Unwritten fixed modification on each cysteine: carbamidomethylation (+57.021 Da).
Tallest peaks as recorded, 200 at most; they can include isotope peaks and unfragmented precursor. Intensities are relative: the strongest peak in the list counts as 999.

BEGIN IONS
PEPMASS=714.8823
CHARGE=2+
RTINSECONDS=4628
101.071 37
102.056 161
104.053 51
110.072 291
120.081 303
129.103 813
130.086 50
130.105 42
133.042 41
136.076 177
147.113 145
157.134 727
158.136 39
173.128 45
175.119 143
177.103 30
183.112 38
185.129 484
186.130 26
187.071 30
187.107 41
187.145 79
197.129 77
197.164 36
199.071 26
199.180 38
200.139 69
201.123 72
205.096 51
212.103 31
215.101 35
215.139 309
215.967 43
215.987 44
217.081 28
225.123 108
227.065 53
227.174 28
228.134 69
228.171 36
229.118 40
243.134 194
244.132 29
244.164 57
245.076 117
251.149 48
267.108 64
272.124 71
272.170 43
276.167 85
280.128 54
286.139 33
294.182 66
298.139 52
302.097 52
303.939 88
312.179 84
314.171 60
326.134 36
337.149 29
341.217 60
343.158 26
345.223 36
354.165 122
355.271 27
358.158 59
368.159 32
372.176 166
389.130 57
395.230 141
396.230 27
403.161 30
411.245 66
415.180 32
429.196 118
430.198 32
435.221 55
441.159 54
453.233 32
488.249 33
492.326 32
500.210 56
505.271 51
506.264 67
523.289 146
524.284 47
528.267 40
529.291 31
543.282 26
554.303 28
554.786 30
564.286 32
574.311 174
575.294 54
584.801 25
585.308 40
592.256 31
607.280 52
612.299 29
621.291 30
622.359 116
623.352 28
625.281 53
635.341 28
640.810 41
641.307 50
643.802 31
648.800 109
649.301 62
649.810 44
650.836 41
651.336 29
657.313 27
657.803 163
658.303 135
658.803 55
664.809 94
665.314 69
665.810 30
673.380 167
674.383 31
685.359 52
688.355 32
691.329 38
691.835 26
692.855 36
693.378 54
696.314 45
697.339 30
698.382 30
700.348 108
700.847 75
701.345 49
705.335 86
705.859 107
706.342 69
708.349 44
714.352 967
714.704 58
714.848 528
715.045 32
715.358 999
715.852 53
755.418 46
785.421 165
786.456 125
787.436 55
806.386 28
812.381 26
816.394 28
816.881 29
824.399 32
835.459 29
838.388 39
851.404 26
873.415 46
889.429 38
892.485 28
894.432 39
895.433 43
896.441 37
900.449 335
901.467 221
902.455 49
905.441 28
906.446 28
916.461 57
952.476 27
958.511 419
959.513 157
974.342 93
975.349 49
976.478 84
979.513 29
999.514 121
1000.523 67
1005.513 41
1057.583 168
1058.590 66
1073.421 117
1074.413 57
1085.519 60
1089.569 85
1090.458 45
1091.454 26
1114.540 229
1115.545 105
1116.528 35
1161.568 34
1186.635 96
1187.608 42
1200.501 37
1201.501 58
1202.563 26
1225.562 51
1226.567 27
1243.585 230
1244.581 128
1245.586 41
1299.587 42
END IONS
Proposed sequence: ELEVGDIVYVHR (90%)
Mods: none
Chemical formula: C64H101N17O20
Precursor mass error: +6.4 ppm
Cleavages seen: 10 of 11
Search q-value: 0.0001
Protein: Chondroitin sulfate proteoglycan 4 (Cspg4, Q8VHY0)
Position in protein: 621-632
Taxon: Mus musculus
Precursor neutral mass: 1427.750 Da
Order not fixed by the main ion series: E1-L2
Fragment matches: 175.119 = y1, 312.179 = y2, 411.245 = y3, 574.311 = y4, 673.380 = y5, 786.456 = y6, 958.511 = y8, 1057.583 = y9, 529.291 = y9 2+, 1186.635 = y10, 243.134 = b2, 372.176 = b3, 528.267 = b5, 585.308 = y10-NH3 2+, 225.123 = b2-H2O, 354.165 = b3-H2O, 453.233 = b4-H2O, 625.281 = b6-H2O, 102.056 = a1, 215.139 = a2, 272.124 = int(VGD), 286.139 = int(EVG), 110.072 = imm H, 136.076 = imm Y, 674.383 = y5 M+1, 959.513 = y8 M+1, 1058.590 = y9 M+1

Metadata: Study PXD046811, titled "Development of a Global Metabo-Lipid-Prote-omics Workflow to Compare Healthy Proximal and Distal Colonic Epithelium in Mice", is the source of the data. The sample comes from Mus musculus. Sample details: genotype: wild type; health: healthy. Proteolytic enzyme: trypsin. Run on Q Exactive HF-X, fragmented with HCD.